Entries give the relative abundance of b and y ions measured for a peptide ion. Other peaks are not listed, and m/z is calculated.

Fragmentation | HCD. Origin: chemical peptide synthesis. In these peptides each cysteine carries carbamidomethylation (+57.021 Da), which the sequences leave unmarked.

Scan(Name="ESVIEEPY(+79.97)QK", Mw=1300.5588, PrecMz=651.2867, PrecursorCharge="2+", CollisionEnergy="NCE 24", peaks=[(147.113, 5, "y1"), (217.082, 11, "b2"), (275.171, 2, "y2"), (316.150, 39, "b3"), (429.234, 20, "b4"), (437.173, 3, "y6 2+"), (493.715, 26, "y7 2+"), (518.201, 2, "y3"), (543.249, 16, "y8 2+"), (558.277, 11, "b5"), (586.765, 2, "y9 2+"), (615.254, 100, "y4"), (687.320, 8, "b6"), (744.296, 39, "y5"), (873.339, 88, "y6"), (986.423, 69, "y7"), (1085.491, 11, "y8")])

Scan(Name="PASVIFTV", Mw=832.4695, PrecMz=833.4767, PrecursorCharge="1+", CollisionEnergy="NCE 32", peaks=[(169.097, 15, "b2"), (219.134, 5, "y2"), (256.129, 38, "b3"), (355.198, 100, "b4"), (366.202, 3, "y3"), (468.282, 45, "b5"), (615.350, 16, "b6"), (716.398, 5, "b7")])

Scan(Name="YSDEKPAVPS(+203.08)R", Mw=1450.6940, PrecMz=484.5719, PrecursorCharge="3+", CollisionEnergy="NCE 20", peaks=[(251.103, 28, "b2"), (281.645, 22, "y3 2+"), (331.179, 2, "y4 2+"), (366.130, 3, "b3"), (396.182, 5, "b7 2+"), (415.224, 4, "y6 2+"), (445.716, 30, "b8 2+"), (495.172, 8, "b4"), (543.793, 12, "y8 2+"), (562.283, 90, "y3"), (601.307, 89, "y9 2+"), (623.267, 5, "b5"), (644.823, 100, "y10 2+"), (661.352, 3, "y4"), (732.389, 1, "y5"), (791.357, 12, "b7"), (829.441, 9, "y6"), (890.425, 13, "b8")])

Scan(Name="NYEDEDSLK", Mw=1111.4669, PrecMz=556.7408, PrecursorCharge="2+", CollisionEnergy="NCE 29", peaks=[(147.113, 15, "y1"), (260.197, 7, "y2"), (278.114, 21, "b2"), (347.229, 15, "y3"), (407.156, 9, "b3"), (462.256, 12, "y4"), (499.719, 10, "y8 2+"), (591.298, 19, "y5"), (706.325, 66, "y6"), (835.368, 100, "y7"), (998.431, 16, "y8")])

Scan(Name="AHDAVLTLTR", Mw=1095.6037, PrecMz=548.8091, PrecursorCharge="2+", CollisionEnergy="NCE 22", peaks=[(175.119, 3, "y1"), (209.103, 92, "b2"), (276.167, 3, "y2"), (324.130, 26, "b3"), (389.251, 5, "y3"), (395.167, 18, "b4"), (490.298, 15, "y4"), (494.236, 26, "b5"), (513.291, 44, "y9 2+"), (603.382, 34, "y5"), (607.320, 12, "b6"), (702.451, 20, "y6"), (708.367, 3, "b7"), (773.488, 27, "y7"), (821.452, 2, "b8"), (888.515, 100, "y8"), (922.499, 2, "b9")])

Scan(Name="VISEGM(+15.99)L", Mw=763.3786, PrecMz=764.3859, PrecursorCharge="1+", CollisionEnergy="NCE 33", peaks=[(132.102, 2, "y1"), (213.160, 68, "b2"), (279.137, 81, "y2"), (300.192, 29, "b3"), (336.159, 100, "y3"), (429.234, 6, "b4"), (465.201, 10, "y4"), (486.256, 15, "b5"), (552.233, 50, "y5"), (633.291, 11, "b6"), (665.317, 7, "y6")])